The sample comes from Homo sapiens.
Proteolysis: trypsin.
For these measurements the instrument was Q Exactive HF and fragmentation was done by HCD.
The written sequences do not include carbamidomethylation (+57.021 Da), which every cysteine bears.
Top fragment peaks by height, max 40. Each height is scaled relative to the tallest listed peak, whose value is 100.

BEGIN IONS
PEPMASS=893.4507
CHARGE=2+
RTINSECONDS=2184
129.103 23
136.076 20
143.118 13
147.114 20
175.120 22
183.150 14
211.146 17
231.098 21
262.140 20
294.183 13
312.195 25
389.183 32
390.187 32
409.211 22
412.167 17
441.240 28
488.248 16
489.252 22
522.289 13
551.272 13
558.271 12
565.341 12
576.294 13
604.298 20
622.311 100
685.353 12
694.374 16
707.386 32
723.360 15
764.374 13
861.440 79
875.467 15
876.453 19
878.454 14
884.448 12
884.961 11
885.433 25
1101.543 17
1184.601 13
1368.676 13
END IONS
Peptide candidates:
  K(me)M(ox)GAPESGLAEYLFDK [0.35]
  something else [0.65]
Precursor neutral mass: 1784.887 Da
Peak labels: y(1) +K at 147.11, y(2) +D at 262.14, y(3) +F at 409.21, y(4) +L at 522.29, y(5) +Y at 685.35, y(7) +AE at 885.43, y(12) at 1368.68, b(11) at 1101.54, b(11)^2 at 551.27, y(1)-H2O at 129.10, precursor-CH4SO^2 at 861.44, precursor-H2O^2 at 884.45, imm Y at 136.08